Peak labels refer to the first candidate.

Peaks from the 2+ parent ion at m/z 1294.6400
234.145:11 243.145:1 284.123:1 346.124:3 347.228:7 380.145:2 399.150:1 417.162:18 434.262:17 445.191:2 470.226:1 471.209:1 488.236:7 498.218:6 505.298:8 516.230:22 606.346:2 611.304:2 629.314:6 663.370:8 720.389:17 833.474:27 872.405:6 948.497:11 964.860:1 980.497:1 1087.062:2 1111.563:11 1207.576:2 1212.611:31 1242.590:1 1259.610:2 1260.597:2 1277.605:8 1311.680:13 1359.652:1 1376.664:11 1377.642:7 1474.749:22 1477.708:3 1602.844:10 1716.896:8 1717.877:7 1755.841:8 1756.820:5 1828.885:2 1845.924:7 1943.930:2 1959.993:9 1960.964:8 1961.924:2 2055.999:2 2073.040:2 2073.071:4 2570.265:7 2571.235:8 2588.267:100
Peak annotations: 234.145 is y2+, 243.145 is int(NK), 284.123 is b3-H2O+, 346.124 is int(TED), 347.228 is y3+, 380.145 is int(TYD), 399.150 is b4-H2O+, 417.162 is b4+, 434.262 is y4+, 445.191 is int(TEDV), 488.236 is a5+, 498.218 is b5-H2O+, 505.298 is y5+, 516.230 is b5+, 606.346 is y6+, 611.304 is b6-H2O+, 629.314 is b6+, 663.370 is y7+, 720.389 is y8+, 833.474 is y9+, 872.405 is b8+, 948.497 is y10+, 980.497 is y18++, 1111.563 is y11+, 1212.611 is y12+, 1277.605 is b11+, 1311.680 is y13+, 1359.652 is b12-NH3+, 1376.664 is b12+, 1474.749 is y14+, 1477.708 is b13+, 1602.844 is y15+, 1716.896 is y16+, 1828.885 is y17-NH3+, 1845.924 is y17+, 2073.040 is y19+, 2588.267 is p+
Top hit: ATEDVINENKYVTYDLGGTASLSK - high, 99%
Mods: none | Formula: C112H178N28O42 | Precursor mass error: +0.0 ppm | Bonds covered: 19 of 23 | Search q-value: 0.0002 | Protein's organism: Nitrososphaera viennensis

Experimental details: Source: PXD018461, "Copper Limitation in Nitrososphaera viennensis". In terms of species, the sample is from Nitrososphaera viennensis EN76. The sample: strain: EN76; material: cells; treatment: copper limitation (TETA chelator); time: 13 days; extract: TRIzol protein extract. Digestion enzyme: trypsin. Instrument used: Q Exactive Plus. Fragment peaks have been charge-reduced to 1+ wherever their charge could be determined.